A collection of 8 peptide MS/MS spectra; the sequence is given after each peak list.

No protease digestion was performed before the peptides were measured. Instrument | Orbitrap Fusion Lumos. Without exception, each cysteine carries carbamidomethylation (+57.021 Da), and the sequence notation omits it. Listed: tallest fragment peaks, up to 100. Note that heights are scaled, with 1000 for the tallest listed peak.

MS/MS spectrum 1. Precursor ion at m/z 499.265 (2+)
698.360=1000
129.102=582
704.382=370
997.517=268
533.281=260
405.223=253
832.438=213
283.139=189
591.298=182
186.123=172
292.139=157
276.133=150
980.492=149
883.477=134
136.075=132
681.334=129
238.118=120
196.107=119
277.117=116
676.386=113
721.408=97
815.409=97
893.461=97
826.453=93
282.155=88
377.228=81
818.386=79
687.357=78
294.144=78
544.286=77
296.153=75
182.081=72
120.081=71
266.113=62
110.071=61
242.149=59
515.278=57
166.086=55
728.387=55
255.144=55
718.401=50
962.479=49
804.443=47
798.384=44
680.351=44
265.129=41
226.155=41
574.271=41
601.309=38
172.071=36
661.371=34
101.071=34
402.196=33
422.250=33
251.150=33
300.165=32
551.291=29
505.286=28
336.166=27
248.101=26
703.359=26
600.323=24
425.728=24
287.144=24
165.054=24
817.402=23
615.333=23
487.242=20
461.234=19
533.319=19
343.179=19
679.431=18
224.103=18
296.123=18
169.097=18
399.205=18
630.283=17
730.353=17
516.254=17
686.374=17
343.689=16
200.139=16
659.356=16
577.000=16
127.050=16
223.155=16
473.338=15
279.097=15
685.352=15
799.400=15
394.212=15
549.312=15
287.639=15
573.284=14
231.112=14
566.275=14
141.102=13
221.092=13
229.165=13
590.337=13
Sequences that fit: {"NGKPGHLQF": "99%"}
Peak annotations: {"101.071": "Q immonium", "110.071": "H immonium", "120.081": "F immonium", "166.086": "y1", "172.071": "b2", "186.123": "int(GK)", "223.155": "int(HL-CO)", "226.155": "int(KP)", "242.149": "int(LQ)", "251.150": "int(HL)", "276.133": "y2-H2O", "277.117": "y2-NH3", "282.155": "b3-H2O", "283.139": "b3-NH3", "287.144": "b6-H2O^2", "287.639": "b6-NH3^2", "292.139": "int(PGH)", "294.144": "y2", "296.153": "b6^2", "300.165": "b3", "343.689": "b7-H2O^2", "405.223": "int(PGHL)", "533.281": "int(PGHLQ)", "544.286": "y4", "573.284": "b6-H2O", "574.271": "b6-NH3", "591.298": "b6", "601.309": "y5", "676.386": "a7", "681.334": "y6-NH3", "686.374": "b7-H2O", "687.357": "b7-NH3", "698.360": "y6", "704.382": "b7", "804.443": "a8", "815.409": "b8-NH3", "826.453": "y7", "832.438": "b8", "883.477": "y8", "997.517": "prec"}

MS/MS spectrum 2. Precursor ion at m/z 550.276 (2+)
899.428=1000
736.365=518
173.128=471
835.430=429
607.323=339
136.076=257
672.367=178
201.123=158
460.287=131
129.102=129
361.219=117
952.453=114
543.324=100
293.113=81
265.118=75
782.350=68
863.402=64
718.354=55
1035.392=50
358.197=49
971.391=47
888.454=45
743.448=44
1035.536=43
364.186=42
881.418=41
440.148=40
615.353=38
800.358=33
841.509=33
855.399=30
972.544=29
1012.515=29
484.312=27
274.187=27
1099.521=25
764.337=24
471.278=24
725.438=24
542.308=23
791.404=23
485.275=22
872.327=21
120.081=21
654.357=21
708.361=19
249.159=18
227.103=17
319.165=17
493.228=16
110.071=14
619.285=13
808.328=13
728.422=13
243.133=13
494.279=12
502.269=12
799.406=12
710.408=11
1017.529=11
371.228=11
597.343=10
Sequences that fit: {"SLYEM(ox)VSRV": "99%"}
Peak annotations: {"136.076": "Y immonium", "173.128": "a2", "201.123": "b2", "265.118": "int(YE-CO)", "274.187": "y2", "293.113": "int(YE)", "361.219": "y3", "364.186": "b3", "440.148": "int(YEM(ox))", "460.287": "y4", "493.228": "b4", "543.324": "y5-CH4SO", "607.323": "y5", "672.367": "y6-CH4SO", "718.354": "y6-H2O", "736.365": "y6", "835.430": "y7-CH4SO", "881.418": "y7-H2O", "899.428": "y7", "1012.515": "y8"}

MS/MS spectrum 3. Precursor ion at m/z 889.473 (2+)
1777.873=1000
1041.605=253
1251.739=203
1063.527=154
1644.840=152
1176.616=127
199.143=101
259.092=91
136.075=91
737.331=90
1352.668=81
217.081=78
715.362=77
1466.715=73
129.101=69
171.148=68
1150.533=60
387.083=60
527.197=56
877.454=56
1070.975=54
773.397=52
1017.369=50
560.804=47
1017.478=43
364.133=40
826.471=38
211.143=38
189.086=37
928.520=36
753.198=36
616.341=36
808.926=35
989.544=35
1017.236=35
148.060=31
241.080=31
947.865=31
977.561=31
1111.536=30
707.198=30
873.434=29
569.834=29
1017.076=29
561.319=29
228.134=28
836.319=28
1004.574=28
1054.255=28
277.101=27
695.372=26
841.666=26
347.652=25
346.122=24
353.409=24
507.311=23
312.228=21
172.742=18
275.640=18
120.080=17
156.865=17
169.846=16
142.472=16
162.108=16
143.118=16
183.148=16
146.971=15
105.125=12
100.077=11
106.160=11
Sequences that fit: {"VVINPYKNLPIYSEE": "99%"}
Peak annotations: {"136.075": "Y immonium", "148.060": "y1", "171.148": "a2", "199.143": "b2", "259.092": "y2-H2O", "277.101": "y2", "312.228": "b3", "346.122": "y3-H2O", "364.133": "y3", "527.197": "y4", "561.319": "b10-NH3^2", "569.834": "b10^2", "616.341": "int(PYKNL)", "737.331": "y6", "928.520": "b8", "1041.605": "b9", "1251.739": "b11", "1352.668": "y11", "1466.715": "y12"}

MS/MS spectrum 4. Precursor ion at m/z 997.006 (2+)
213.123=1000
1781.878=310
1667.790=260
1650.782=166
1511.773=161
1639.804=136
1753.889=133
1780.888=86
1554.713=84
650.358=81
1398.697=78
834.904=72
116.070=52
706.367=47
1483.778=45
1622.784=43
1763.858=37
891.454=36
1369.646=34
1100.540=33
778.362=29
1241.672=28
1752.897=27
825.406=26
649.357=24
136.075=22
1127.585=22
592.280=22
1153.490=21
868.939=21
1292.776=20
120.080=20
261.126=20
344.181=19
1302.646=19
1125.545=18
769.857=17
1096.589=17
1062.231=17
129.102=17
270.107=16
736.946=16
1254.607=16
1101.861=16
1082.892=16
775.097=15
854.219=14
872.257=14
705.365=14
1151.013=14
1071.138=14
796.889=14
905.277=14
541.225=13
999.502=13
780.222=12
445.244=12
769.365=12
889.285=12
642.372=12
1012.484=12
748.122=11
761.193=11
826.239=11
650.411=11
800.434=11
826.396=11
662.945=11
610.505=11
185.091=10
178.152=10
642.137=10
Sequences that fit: {"GPDPSSPAFRIEDANLIPP": "99%"}
Peak annotations: {"116.070": "y1", "120.080": "F immonium", "185.091": "int(PS)", "213.123": "y2", "270.107": "b3", "541.225": "b6", "825.406": "b16-H2O^2", "1012.484": "b10", "1254.607": "b12", "1369.646": "b13", "1554.713": "b15", "1639.804": "a16", "1650.782": "b16-NH3", "1667.790": "b16", "1752.897": "a17", "1763.858": "b17-NH3", "1780.888": "b17"}

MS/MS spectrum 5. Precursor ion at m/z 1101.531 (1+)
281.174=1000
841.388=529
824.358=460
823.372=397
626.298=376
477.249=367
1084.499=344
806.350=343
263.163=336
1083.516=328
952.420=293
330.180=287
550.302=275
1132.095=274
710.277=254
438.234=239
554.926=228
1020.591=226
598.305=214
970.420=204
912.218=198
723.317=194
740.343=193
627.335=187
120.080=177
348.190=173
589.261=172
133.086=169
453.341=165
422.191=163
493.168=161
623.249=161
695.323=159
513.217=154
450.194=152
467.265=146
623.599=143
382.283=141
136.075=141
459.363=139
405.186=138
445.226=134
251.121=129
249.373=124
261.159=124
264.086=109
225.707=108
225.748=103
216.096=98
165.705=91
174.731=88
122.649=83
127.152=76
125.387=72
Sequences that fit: {"FLSFMNTEL": "99%"}
Peak annotations: {"120.080": "F immonium", "261.159": "b2", "348.190": "b3", "477.249": "b4-H2O", "589.261": "y5-H2O", "598.305": "a5", "626.298": "b5", "723.317": "b6-NH3", "740.343": "b6", "823.372": "b7-H2O", "824.358": "b7-NH3", "841.388": "b7", "952.420": "b8-H2O", "1083.516": "prec-H2O", "1084.499": "prec-NH3"}

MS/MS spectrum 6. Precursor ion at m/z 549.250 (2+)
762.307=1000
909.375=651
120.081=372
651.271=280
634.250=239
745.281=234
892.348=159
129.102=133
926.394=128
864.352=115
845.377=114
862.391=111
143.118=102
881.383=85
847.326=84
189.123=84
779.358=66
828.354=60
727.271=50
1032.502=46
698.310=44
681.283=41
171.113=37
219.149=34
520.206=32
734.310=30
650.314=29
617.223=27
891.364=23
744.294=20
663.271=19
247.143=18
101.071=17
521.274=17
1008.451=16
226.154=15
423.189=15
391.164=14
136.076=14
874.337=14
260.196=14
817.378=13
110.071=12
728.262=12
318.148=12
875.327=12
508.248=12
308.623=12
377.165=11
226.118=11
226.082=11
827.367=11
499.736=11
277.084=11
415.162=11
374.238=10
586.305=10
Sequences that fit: {"KM(ox)DENQFVA": "99%"}
Peak annotations: {"101.071": "Q immonium", "120.081": "F immonium", "171.113": "y2-H2O", "189.123": "y2", "219.149": "int(FV-CO)", "247.143": "int(FV)", "308.623": "b5-H2O^2", "391.164": "b3", "520.206": "b4", "617.223": "b5-NH3", "634.250": "b5", "698.310": "b6-CH4SO", "734.310": "a6", "744.294": "b6-H2O", "745.281": "b6-NH3", "762.307": "b6", "845.377": "b7-CH4SO", "881.383": "a7", "891.364": "b7-H2O", "892.348": "b7-NH3", "909.375": "b7", "1008.451": "b8"}

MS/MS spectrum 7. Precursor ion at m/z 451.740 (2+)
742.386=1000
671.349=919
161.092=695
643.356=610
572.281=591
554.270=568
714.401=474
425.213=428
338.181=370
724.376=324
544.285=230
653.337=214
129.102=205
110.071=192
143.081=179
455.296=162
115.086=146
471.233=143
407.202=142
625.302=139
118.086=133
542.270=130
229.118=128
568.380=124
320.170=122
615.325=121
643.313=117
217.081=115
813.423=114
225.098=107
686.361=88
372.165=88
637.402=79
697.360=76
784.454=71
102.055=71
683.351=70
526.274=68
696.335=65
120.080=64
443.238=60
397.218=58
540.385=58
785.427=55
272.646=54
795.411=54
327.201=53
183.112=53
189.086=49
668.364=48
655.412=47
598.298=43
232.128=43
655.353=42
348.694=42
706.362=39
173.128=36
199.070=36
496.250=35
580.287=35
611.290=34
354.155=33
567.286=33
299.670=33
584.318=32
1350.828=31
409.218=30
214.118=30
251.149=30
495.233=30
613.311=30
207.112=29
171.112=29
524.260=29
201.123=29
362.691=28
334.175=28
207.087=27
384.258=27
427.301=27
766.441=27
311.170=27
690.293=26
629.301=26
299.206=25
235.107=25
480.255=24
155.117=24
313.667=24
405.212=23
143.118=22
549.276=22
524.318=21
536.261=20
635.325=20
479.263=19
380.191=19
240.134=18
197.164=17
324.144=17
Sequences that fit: {"SLHSFVAAA": "95%"}
Peak annotations: {"110.071": "H immonium", "120.080": "F immonium", "143.081": "y2-H2O", "143.118": "int(VA-CO)", "161.092": "y2", "171.112": "int(VA)", "173.128": "a2", "183.112": "b2-H2O", "201.123": "b2", "207.087": "int(HS-H2O)", "207.112": "int(SF-CO)", "214.118": "y3-H2O", "225.098": "int(HS)", "232.128": "y3", "235.107": "int(SF)", "251.149": "int(LH)", "320.170": "b3-H2O", "334.175": "int(SFV)", "338.181": "b3", "354.155": "int(HSF-H2O)", "362.691": "b7-H2O^2", "372.165": "int(HSF)", "397.218": "a4", "405.212": "int(SFVA)", "407.202": "b4-H2O", "425.213": "b4", "471.233": "int(HSFV)", "544.285": "a5", "554.270": "b5-H2O", "572.281": "b5", "643.356": "a6", "653.337": "b6-H2O", "671.349": "b6", "724.376": "b7-H2O", "742.386": "b7", "785.427": "a8", "795.411": "b8-H2O", "813.423": "b8"}

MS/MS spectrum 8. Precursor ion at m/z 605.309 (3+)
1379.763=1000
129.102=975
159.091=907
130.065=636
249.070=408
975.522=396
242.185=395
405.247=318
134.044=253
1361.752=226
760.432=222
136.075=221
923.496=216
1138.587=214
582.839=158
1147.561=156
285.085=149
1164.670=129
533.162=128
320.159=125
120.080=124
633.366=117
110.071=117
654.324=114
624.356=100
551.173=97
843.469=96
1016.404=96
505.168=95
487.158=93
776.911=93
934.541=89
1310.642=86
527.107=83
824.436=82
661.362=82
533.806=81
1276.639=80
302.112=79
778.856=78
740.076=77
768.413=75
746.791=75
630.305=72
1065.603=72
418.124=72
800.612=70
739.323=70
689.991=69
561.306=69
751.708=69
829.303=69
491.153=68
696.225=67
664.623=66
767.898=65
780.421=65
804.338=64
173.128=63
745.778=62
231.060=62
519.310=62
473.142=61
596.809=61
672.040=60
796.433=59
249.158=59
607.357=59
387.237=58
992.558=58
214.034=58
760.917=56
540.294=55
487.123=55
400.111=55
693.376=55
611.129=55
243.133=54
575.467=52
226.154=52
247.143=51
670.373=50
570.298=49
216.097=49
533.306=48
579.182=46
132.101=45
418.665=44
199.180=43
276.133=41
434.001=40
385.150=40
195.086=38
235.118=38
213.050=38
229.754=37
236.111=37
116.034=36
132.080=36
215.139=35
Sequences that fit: {"LKYPIEHGIITNWDD": "95%"}
Peak annotations: {"110.071": "H immonium", "116.034": "y1-H2O", "134.044": "y1", "136.075": "Y immonium", "159.091": "W immonium", "231.060": "y2-H2O", "242.185": "b2", "249.070": "y2", "387.237": "b3-H2O", "405.247": "b3", "582.839": "b10^2", "624.356": "b11-H2O^2", "633.366": "b11^2", "1164.670": "b10", "1361.752": "b12-H2O", "1379.763": "b12"}